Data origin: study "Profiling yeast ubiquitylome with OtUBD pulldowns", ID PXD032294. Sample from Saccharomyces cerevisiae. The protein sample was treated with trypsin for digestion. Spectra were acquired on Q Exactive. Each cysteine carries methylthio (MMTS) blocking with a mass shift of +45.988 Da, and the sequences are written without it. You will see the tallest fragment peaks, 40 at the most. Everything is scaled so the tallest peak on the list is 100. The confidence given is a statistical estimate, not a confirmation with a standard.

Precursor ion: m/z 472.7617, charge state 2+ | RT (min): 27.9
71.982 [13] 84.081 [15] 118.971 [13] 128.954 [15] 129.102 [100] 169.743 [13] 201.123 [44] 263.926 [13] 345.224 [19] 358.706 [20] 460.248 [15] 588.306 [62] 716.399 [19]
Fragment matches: 588.306 [y5] | 201.123 [a2] | 358.706 [y6^2] | 345.224 [y3] | 716.399 [y6] | 460.248 [y4] | 84.081 [imm(K-NH3)]
Call: DIKQDAVR
Chance of being right: 0.99
Formula: C39H69N13O14
Mass error: +0.2 ppm
Intensity explained: 54%
Backbone bonds with an ion: 4 of 7
Protein match: RNA annealing protein YRA1 (YRA1, Q12159)
Location: 88-95
Measured neutral mass: 943.509 Da
Residues whose order the peaks leave open: D1-I2, A6-R8